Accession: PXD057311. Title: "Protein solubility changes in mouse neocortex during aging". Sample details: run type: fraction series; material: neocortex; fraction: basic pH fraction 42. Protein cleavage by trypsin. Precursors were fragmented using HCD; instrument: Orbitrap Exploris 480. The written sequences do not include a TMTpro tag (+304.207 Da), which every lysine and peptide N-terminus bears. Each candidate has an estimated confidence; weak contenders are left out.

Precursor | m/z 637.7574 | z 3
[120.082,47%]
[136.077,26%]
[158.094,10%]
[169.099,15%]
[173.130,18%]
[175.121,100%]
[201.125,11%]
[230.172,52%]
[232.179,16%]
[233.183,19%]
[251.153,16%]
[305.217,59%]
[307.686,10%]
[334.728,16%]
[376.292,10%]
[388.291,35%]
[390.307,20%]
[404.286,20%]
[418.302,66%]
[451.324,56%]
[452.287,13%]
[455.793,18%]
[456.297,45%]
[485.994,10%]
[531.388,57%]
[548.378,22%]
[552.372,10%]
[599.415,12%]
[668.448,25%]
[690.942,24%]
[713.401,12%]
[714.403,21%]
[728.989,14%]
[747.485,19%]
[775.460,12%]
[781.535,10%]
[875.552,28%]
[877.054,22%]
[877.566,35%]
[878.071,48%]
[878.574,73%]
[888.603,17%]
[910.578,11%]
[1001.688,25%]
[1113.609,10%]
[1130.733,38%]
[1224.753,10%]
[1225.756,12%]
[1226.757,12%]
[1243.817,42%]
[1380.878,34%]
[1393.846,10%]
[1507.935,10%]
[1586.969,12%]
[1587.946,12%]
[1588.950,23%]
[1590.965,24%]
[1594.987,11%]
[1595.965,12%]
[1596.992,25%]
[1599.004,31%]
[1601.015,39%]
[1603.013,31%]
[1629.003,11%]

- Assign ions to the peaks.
  175.12: y1
418.30: b1
305.22: cleaved tag
531.39: b2
456.30: y4
1243.82: y8
1130.73: y7
1380.88: y9
1001.69: y6
668.45: b3
690.94: y9^2
390.31: a1
747.49: y10^2
455.79: b5^2
888.60: y5
334.73: b3^2
910.58: b5
158.09: y1-NH3
781.54: b4

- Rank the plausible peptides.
  #1 LIHLEIKPAIR (confidence 0.99)

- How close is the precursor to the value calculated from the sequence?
  Against the calculated m/z of 637.7515, the error is +9.3 ppm.

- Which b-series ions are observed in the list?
  b1, b2, b3, b4 and b5.

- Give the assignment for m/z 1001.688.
  Ion: y6. m/z: 1001.688. Corresponds to the last 6 residues (IKPAIR), charge 1+.